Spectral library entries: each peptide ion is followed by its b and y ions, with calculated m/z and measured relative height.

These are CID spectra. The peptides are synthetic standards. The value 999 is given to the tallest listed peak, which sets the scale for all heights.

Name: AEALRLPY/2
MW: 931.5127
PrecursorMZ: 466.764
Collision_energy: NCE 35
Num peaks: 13
201.087 440 b2
272.124 160 b3
279.134 380 y2
366.724 100 y6(2+)
376.227 250 b7(2+)
385.208 70 b4
392.218 160 y3
431.245 40 y7(2+)
541.309 160 b5
548.319 230 y4
654.393 420 b6
661.403 240 y5
732.440 999 y6

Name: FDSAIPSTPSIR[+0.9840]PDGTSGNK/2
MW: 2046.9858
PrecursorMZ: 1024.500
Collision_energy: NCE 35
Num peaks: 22
350.135 10 b3
405.209 10 y4
421.172 40 b4
506.257 70 y5
534.256 200 b5
563.278 50 y6
665.833 10 y13(2+)
718.341 20 b7
757.876 470 y15(2+)
775.358 300 y8
814.418 70 y16(2+)
819.388 90 b8
893.453 20 y18(2+)
932.443 110 y9
1003.473 989 b10
1116.557 60 b11
1229.612 300 y12
1273.642 90 b12
1330.660 40 y13
1417.692 20 y14
1485.722 20 b14
1514.745 999 y15

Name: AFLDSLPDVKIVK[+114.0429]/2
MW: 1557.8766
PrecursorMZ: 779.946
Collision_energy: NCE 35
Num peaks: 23
261.156 90 y1
332.197 20 b3
360.224 60 y2
447.224 40 b4
456.779 20 y7(2+)
473.308 30 y3
534.256 60 b5
601.403 110 y4
614.351 20 y10(2+)
647.340 260 b6
670.893 50 y11(2+)
700.472 70 y5
744.393 20 b7
815.499 20 y6
859.420 10 b8
912.551 999 y7
958.488 50 b9
1025.635 50 y8
1086.583 10 b10
1112.667 50 y9
1199.667 70 b11
1227.694 40 y10
1298.735 200 b12

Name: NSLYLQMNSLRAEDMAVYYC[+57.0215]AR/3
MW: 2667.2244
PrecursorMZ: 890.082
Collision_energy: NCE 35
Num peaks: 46
315.166 40 b3
406.187 130 y3
416.195 30 y6(2+)
451.713 30 y7(2+)
478.230 60 b4
517.233 40 y8(2+)
569.250 500 y4
574.747 30 y9(2+)
591.314 70 b5
639.268 20 y10(2+)
660.840 100 b11(2+)
674.787 40 y11(2+)
696.359 70 b12(2+)
719.372 50 b6
732.313 999 y5
752.837 260 y12(2+)
760.880 130 b13(2+)
809.379 130 y13(2+)
818.393 380 b14(2+)
831.382 589 y6
850.413 140 b7
852.895 90 y14(2+)
902.419 330 y7
909.917 80 y15(2+)
919.432 779 b16(2+)
964.456 50 b8
968.966 879 b17(2+)
975.437 170 y16(2+)
1033.459 130 y8
1039.466 300 y17(2+)
1050.498 709 b18(2+)
1051.488 100 b9
1096.008 370 y18(2+)
1132.030 220 b19(2+)
1148.486 190 y9
1164.572 60 b10
1177.540 470 y19(2+)
1212.045 100 b20(2+)
1234.082 120 y20(2+)
1247.564 140 b21(2+)
1277.529 30 y10
1320.673 70 b11
1348.566 80 y11
1391.710 20 b12
1504.667 20 y12
1520.753 30 b13

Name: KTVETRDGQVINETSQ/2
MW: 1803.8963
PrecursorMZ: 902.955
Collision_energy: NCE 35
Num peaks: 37
335.156 42 y3
444.233 21 b8(2+)
458.261 74 b4
464.199 21 y4
508.262 21 b9(2+)
557.796 53 b10(2+)
559.309 21 b5
578.242 117 y5
614.338 64 b11(2+)
623.805 21 y11(2+)
671.360 223 b12(2+)
674.329 53 y12(2+)
691.326 85 y6
715.410 181 b6
735.881 436 b13(2+)
738.850 96 y13(2+)
786.405 563 b14(2+)
788.384 85 y14(2+)
790.394 191 y7
829.921 510 b15(2+)
830.437 999 b7
838.908 128 y15(2+)
887.458 53 b8
975.474 159 y9
1015.517 276 b9
1090.501 11 y10
1114.585 404 b10
1227.669 765 b11
1246.602 64 y11
1341.712 128 b12
1347.650 276 y12
1470.755 74 b13
1476.693 96 y13
1571.802 11 b14
1575.761 74 y14
1658.834 21 b15
1676.809 64 y15

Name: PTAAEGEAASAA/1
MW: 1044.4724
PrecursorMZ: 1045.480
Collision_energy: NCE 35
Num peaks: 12
341.182 30 b4
470.225 134 b5
527.246 30 b6
576.262 60 y7
656.289 358 b7
705.305 89 y8
727.326 447 b8
776.342 75 y9
798.363 939 b9
847.379 149 y10
885.395 701 b10
956.432 999 b11